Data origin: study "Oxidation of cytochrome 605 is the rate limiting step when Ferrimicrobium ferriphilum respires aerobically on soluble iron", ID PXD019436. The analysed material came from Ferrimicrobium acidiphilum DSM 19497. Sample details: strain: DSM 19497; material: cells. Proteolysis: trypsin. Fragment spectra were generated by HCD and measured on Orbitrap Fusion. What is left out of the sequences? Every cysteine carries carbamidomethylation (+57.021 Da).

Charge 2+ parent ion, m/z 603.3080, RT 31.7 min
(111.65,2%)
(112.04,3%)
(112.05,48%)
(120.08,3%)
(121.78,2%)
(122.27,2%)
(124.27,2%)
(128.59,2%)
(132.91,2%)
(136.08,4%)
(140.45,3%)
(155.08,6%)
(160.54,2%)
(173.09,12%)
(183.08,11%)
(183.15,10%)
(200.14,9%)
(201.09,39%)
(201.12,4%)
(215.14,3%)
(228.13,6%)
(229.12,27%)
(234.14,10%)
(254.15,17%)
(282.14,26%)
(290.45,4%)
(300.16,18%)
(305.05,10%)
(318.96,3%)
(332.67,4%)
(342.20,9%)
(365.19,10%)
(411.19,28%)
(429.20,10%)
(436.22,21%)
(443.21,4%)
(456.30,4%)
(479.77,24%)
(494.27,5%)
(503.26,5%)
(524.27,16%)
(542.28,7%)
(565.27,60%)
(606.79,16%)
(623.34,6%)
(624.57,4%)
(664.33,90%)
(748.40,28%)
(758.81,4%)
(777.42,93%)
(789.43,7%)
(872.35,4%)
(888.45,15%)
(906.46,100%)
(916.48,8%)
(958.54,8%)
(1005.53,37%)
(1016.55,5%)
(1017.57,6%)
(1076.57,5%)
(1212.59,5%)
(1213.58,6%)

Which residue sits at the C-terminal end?
Lysine, written K.

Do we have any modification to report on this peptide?
Yes (deamidation on Q7).

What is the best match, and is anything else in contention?
EAVELVQ(deam)AMSK
Match confidence: 99%

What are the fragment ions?
y2 at 234.14; y3 at 365.19; y4 at 436.22; y5 at 565.27; y6 at 664.33; y6^2 at 332.67; y7 at 777.42; y8 at 906.46; y9 at 1005.53; y10 at 1076.57; b2 at 201.09; b3 at 300.16; b4 at 429.20; b5 at 542.28; y8-H2O at 888.45; b2-H2O at 183.08; b3-H2O at 282.14; b4-H2O at 411.19; b5-H2O at 524.27; b6-H2O at 623.34; a2 at 173.09; VE-CO internal at 201.12; VE internal at 229.12; VEL internal at 342.20